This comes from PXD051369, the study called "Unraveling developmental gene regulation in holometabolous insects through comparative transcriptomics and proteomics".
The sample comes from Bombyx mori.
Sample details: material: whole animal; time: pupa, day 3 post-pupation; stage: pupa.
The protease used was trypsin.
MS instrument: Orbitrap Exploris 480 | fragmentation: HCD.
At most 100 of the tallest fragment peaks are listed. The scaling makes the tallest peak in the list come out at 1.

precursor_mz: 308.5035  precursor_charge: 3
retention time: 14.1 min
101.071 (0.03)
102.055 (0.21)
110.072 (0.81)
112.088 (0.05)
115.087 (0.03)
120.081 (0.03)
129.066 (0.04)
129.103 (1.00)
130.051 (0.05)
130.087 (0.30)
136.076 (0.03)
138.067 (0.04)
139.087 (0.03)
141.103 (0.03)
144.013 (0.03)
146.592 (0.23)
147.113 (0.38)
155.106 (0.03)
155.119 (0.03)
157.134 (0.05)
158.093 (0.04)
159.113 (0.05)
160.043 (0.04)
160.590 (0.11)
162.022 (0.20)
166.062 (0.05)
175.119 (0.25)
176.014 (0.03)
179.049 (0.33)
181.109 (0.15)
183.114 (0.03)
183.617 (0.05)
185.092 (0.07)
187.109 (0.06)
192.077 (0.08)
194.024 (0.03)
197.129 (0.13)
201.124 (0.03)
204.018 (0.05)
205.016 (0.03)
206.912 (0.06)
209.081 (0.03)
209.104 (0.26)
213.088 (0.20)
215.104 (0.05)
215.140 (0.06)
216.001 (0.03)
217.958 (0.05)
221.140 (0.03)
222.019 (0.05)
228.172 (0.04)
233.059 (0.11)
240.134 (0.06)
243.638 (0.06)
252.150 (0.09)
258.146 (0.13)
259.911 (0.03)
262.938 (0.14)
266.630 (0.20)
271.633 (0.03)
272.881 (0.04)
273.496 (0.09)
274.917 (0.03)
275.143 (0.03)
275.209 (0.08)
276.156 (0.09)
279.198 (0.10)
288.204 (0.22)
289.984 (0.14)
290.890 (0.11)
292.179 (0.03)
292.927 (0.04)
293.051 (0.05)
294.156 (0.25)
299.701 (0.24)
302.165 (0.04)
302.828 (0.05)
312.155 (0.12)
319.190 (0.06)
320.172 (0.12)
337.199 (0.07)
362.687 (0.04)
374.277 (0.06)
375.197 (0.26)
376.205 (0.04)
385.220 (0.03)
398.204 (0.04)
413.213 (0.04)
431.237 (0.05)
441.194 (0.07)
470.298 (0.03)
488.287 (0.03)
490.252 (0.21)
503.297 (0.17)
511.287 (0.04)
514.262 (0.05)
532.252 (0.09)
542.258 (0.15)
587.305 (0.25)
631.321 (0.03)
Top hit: KAHPDVEK
Match confidence: near certain, 99%
Not ruled out: none close
Mods: none
Theoretical neutral mass: 922.4872 Da
Intensity explained: 44%
Ions assigned:
ion	m/z
imm(E)	102.055
imm(H)	110.072
y1-H2O	129.103
y1-NH3	130.087
y1	147.113
b3-NH3(2+)	160.590
b2-NH3	183.114
y2-H2O	258.146
b5-NH3(2+)	266.630
b5(2+)	275.143
y2	276.156
y5(2+)	294.156
parent-NH3(3+)	302.828
int(PDV)	312.155
b3-H2O	319.190
b3-NH3	320.172
b3	337.199
y6(2+)	362.687
y7(2+)	398.204
y4	490.252
b5-NH3	532.252
y5	587.305
b6-NH3	631.321